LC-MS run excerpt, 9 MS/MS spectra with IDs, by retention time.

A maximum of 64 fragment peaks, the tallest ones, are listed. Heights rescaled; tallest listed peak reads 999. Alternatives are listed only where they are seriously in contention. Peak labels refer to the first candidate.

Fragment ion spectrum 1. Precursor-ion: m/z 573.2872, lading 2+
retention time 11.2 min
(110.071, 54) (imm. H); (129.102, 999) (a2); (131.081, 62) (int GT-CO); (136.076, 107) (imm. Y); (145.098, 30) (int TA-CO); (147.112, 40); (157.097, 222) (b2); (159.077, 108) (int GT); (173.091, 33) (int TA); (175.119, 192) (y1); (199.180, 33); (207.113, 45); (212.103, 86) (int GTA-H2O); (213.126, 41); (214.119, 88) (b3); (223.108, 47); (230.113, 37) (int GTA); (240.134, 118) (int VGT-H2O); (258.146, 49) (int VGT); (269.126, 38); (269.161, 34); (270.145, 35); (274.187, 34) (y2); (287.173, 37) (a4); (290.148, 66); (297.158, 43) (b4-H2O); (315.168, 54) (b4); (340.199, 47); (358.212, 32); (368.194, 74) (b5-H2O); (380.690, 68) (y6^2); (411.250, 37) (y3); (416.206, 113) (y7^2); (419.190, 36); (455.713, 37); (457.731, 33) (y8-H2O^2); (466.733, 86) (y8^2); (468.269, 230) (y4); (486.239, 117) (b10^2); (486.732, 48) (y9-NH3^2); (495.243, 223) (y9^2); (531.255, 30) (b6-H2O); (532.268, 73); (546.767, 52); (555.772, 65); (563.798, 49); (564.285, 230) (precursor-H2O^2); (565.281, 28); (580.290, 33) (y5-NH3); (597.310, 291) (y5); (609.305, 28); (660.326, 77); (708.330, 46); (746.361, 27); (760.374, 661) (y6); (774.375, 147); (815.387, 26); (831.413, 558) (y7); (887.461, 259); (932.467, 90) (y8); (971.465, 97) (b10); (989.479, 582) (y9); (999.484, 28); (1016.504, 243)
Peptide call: GVGTAYEGHVR (0.99)
PTMs: none
Theoretical neutral mass: 1144.5625 Da
Precursor error: -2.3 ppm
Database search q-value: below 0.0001
From protein: Serine/threonine-protein kinase MRCK alpha (Cdc42bpa, Q3UU96)
Taxon: Mus musculus
Measured neutral mass: 1144.560 Da
Order not shown by the fragments: G1-V2

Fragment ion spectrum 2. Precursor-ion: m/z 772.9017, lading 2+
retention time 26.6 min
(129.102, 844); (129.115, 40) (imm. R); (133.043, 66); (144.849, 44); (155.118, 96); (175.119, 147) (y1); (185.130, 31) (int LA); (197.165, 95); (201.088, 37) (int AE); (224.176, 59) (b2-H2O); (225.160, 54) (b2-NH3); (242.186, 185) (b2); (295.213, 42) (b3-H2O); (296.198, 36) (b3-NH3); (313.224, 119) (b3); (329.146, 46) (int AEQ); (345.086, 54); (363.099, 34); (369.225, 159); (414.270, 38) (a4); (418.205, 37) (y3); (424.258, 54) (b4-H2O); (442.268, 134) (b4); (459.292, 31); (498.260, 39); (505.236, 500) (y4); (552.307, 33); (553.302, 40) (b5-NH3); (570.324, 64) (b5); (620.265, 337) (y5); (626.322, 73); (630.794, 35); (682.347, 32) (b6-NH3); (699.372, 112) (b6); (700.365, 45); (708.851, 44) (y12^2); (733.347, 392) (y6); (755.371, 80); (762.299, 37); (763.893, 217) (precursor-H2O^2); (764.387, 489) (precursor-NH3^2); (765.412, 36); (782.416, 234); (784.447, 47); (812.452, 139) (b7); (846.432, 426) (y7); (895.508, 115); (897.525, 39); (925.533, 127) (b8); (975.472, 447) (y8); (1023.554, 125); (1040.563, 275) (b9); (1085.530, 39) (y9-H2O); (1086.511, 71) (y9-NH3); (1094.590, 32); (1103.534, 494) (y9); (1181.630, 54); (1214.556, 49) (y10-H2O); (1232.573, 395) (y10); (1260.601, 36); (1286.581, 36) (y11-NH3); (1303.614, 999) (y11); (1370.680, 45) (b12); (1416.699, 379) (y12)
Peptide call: KLAEQELLDSNER (0.99)
PTMs: none
Theoretical neutral mass: 1543.7842 Da
Precursor error: +3.0 ppm
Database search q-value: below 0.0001
From protein: Myosin-3 (Myh3, P13541)
Taxon: Mus musculus
Measured neutral mass: 1543.789 Da
Order not shown by the fragments: N11-E12
Probably mixed in: DSC(cam)SAQLGVQEPPR, charge 2, m/z 772.36; its peaks: b3 363.099, y3 369.225, y5 626.322, y7 782.416, y9 1023.554, y10 1094.590, y11 1181.630

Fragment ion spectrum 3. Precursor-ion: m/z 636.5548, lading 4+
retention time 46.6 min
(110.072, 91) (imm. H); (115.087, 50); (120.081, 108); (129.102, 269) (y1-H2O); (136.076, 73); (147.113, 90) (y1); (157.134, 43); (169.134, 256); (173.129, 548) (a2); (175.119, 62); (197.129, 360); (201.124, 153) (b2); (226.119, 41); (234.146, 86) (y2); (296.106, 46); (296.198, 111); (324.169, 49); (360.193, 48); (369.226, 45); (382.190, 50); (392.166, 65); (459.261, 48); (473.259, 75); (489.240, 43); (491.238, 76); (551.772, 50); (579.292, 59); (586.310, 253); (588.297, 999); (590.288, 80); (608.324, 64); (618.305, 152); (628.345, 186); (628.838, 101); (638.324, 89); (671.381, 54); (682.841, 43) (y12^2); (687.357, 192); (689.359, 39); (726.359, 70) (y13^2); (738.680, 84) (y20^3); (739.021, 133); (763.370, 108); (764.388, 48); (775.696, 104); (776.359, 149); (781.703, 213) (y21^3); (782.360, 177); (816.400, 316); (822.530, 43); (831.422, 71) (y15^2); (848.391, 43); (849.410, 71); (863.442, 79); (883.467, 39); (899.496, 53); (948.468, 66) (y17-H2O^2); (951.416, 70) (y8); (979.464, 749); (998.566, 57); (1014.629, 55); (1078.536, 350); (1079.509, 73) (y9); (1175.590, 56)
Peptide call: SLEGENHDPLSSVVKEEQMAESK (0.90)
PTMs: none
Theoretical neutral mass: 2542.1857 Da
Precursor error: +1.7 ppm
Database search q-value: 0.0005
From protein: Nestin (Nes, Q6P5H2)
Taxon: Mus musculus
Measured neutral mass: 2542.190 Da
Order not shown by the fragments: S1-L2, G4-D8, P9-L10, S12-V14, E16-E21

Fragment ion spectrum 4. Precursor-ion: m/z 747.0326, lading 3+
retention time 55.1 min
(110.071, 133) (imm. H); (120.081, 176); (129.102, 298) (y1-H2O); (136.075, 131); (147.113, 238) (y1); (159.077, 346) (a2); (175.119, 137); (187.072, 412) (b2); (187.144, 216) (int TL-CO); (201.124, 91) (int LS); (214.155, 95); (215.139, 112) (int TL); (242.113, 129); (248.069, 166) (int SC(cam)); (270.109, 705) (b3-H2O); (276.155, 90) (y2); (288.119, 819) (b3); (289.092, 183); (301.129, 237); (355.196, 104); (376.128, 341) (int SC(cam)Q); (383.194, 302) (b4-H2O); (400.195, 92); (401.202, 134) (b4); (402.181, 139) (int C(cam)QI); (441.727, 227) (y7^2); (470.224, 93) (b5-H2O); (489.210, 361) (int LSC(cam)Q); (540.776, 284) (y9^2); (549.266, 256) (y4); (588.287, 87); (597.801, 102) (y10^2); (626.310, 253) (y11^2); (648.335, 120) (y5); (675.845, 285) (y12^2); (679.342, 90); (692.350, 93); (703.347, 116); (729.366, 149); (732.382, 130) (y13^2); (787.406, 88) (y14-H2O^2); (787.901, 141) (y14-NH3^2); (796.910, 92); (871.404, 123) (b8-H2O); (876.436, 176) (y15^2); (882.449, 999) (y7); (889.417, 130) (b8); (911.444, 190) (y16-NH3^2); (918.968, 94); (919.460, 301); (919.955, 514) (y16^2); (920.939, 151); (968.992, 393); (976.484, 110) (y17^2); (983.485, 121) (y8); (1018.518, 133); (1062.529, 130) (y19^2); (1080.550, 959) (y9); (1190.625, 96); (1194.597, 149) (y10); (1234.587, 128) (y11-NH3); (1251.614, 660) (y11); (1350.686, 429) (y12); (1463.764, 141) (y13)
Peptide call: DATLSC(cam)QIVGNPTPHVSWEK (0.99)
PTMs: carbamidomethylation on C6
Theoretical neutral mass: 2238.0739 Da
Precursor error: +0.9 ppm
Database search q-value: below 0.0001
From protein: Obscurin (Obscn, A2AAJ9)
Taxon: Mus musculus
Measured neutral mass: 2238.076 Da
Order not shown by the fragments: C6-Q7, P14-H15, S17-W18

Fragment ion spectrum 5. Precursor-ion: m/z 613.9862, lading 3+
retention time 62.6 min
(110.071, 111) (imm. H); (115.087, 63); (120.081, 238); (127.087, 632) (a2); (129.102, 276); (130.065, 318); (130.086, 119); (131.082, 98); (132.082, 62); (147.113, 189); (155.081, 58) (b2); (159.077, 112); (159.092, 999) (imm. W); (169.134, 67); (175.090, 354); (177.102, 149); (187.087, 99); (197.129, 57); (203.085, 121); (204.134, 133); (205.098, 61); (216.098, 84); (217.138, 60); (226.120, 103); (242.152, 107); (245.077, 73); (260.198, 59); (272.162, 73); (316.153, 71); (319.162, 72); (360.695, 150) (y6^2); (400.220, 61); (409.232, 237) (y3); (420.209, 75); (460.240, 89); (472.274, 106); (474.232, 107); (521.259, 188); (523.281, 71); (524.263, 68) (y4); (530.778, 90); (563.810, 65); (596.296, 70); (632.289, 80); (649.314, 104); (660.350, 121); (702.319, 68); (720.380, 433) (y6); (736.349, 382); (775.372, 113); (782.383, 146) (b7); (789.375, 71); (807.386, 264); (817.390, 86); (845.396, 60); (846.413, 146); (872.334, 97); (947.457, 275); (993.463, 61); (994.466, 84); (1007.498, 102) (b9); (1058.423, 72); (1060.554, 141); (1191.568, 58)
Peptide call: GPIWQEAPQLPVDPHR (0.90)
PTMs: none
Theoretical neutral mass: 1838.9428 Da
Precursor error: -3.3 ppm
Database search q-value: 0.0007
Measured neutral mass: 1838.937 Da
Order not shown by the fragments: G1-P2, I3-A7, P8-Q9, P11-V12, P14-R16
Probably mixed in: AMTWSHNDMWMLTADHGGYVK, charge 4, m/z 613.52; its peaks: y1 147.113, b2 203.085, y6 660.350, y7 775.372, y8 846.413, y9 947.457

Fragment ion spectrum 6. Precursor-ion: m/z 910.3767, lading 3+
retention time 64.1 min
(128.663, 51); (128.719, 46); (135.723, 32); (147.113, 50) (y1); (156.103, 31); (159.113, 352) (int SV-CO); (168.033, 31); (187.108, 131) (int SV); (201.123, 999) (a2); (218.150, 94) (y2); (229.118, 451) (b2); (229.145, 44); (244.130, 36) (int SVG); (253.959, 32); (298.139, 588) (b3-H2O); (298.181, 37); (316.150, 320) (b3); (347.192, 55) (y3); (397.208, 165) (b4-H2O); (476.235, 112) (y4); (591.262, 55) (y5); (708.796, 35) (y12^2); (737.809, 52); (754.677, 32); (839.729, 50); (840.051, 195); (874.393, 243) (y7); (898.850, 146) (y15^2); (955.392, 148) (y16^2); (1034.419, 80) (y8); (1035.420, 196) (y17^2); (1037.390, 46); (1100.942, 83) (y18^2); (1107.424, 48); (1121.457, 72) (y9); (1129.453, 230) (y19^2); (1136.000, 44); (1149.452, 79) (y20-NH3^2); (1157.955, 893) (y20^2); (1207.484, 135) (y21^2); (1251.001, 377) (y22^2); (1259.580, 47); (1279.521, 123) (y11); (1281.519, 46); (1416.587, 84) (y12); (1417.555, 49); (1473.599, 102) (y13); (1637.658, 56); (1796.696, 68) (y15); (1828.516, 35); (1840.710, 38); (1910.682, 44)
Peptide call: DISVGGMC(cam)IC(cam)YGHASSC(cam)PWDEEAK (0.99)
PTMs: carbamidomethylation on C8, carbamidomethylation on C10 and carbamidomethylation on C17
Theoretical neutral mass: 2728.1026 Da
Precursor error: +2.1 ppm
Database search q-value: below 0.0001
From protein: Laminin subunit alpha-1 (Lama1, P19137)
Taxon: Mus musculus
Measured neutral mass: 2728.108 Da
Order not shown by the fragments: D1-I2, C10-Y11, A14-S15, P18-W19

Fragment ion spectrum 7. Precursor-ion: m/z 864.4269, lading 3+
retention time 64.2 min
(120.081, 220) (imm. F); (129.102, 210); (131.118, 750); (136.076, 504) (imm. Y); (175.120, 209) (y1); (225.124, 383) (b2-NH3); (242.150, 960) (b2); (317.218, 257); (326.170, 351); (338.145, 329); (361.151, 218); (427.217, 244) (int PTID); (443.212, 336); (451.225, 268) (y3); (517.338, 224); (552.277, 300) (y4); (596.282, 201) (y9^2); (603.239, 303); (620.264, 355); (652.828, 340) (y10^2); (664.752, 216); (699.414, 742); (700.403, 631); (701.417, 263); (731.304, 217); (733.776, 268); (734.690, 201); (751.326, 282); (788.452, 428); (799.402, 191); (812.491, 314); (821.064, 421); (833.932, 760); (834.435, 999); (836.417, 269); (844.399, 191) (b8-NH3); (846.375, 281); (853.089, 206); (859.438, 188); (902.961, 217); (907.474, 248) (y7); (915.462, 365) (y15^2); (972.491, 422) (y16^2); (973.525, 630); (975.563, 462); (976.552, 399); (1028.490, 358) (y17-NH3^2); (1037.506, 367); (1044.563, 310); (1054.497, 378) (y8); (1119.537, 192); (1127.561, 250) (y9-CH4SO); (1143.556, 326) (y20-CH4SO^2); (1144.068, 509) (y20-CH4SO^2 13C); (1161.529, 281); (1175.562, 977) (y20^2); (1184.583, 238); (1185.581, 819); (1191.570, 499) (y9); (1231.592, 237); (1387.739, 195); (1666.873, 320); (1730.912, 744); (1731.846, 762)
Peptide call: IQGGYENVPTIDIHM(ox)NQITFER (0.90)
PTMs: oxidation on M15
Theoretical neutral mass: 2590.2486 Da
Precursor error: +4.0 ppm
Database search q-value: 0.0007
Measured neutral mass: 2590.259 Da
Order not shown by the fragments: I1-Q2, G3-E6, V8-D12, N16-I18, F20-E21

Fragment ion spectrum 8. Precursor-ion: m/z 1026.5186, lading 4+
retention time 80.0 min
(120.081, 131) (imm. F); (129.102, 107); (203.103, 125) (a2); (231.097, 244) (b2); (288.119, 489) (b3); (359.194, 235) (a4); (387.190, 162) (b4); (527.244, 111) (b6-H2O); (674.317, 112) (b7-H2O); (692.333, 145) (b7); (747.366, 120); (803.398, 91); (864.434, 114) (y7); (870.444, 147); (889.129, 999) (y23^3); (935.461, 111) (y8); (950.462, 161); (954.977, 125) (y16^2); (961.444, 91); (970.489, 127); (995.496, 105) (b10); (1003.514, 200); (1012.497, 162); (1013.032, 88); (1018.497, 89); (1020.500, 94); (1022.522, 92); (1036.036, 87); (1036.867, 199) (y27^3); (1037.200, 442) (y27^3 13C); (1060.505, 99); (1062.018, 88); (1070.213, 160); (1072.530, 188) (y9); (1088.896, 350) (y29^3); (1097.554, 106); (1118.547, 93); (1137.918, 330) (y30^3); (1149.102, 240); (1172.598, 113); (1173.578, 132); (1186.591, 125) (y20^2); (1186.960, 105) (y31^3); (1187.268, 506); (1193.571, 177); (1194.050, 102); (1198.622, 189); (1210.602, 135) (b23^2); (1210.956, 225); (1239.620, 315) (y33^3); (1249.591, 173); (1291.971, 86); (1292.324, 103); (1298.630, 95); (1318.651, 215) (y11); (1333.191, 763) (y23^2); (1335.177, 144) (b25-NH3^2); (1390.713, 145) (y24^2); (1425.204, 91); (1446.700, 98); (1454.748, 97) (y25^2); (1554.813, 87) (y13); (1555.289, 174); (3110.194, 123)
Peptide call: TEGVSAFFGVTVQDPPVHIVNPQEHVFVHAITSEC(cam)VR (0.99)
PTMs: carbamidomethylation on C35
Theoretical neutral mass: 4102.0371 Da
Precursor error: +2.0 ppm
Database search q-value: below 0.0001
From protein: Obscurin-like protein 1 (Obsl1, D3YYU8)
Taxon: Mus musculus
Measured neutral mass: 4102.045 Da
Order not shown by the fragments: T1-E2, S5-A6, G9-V10, T11-V12, P15-V17, H18-N21, P22-Q23, H25-V26, F27-V28, I31-R37

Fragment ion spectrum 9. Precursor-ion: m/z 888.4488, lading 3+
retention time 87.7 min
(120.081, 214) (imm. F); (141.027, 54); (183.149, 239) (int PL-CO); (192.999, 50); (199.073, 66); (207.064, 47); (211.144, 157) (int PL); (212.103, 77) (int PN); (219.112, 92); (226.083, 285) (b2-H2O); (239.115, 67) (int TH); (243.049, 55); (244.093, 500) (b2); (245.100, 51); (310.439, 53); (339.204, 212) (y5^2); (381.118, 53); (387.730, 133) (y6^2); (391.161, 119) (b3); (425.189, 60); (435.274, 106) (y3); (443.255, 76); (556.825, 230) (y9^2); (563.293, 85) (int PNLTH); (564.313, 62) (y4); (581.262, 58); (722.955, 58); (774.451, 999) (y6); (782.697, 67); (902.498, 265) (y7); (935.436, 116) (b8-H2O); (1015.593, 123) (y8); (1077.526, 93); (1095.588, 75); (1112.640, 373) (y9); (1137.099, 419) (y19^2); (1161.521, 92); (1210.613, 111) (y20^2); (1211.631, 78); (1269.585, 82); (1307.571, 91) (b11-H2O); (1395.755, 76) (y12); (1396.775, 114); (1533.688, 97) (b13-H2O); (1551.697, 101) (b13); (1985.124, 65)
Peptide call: ENFPNLTHWEGPEPLQPLEFLR (0.90)
PTMs: none
Theoretical neutral mass: 2662.3180 Da
Precursor error: +2.5 ppm
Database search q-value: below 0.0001
From protein: FLYWCH-type zinc finger-containing protein 1 (Flywch1, Q8CI03)
Taxon: Mus musculus
Measured neutral mass: 2662.325 Da
Order not shown by the fragments: E1-N2, P4-E10, G11-E13, F20-R22

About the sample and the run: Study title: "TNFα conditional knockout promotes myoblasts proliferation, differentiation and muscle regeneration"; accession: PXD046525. Species of origin: Mus musculus. Experimental condition: material: primary myoblasts; genotype: floxed control (Tnf flox); time: 2 days differentiation; extract: nuclear protein fraction. The digestion used trypsin. Instrument and fragmentation method: Orbitrap Exploris 480, HCD.